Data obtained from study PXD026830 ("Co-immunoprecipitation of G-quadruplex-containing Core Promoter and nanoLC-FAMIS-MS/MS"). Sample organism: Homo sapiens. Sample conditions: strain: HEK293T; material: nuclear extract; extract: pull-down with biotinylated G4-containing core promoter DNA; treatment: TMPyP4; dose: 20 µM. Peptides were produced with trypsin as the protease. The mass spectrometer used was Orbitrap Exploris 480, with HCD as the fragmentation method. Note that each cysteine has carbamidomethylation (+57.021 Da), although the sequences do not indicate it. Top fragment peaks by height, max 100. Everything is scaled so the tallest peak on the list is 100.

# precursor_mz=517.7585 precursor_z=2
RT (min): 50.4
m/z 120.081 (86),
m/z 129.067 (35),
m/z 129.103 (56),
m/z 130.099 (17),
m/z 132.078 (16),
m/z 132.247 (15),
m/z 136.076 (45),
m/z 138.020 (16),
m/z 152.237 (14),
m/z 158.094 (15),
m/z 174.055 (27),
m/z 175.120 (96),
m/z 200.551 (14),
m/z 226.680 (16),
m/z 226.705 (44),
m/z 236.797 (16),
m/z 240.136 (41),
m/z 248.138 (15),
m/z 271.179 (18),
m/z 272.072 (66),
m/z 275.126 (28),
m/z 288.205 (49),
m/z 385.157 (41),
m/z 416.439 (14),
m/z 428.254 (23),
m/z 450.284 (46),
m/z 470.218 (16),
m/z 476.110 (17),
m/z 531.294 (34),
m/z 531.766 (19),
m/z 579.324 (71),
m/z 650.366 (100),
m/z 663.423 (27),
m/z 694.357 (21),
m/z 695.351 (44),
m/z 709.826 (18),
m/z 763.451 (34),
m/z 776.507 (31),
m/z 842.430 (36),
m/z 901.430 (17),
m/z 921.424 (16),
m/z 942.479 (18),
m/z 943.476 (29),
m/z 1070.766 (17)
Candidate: (pyro)-QCLAEFKR (confident)
Calculated monoisotopic mass: 1033.5015 Da
Precursor mass error: +0.9 ppm
Matched intensity: 39%
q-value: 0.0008
From protein: Probable rRNA-processing protein EBP2 (EBNA1BP2, Q99848)
Species: Homo sapiens
Order taken from the database: Q1-C2, F6-K7
Identified fragments: 175.120 is y1 +R | 450.284 is y3 +FK | 579.324 is y4 +E | 650.366 is y5 +A | 763.451 is y6 +L | 272.072 is b2 +(pyro)-QC | 385.157 is b3 +L | 158.094 is y1-NH3 | 120.081 is imm(F)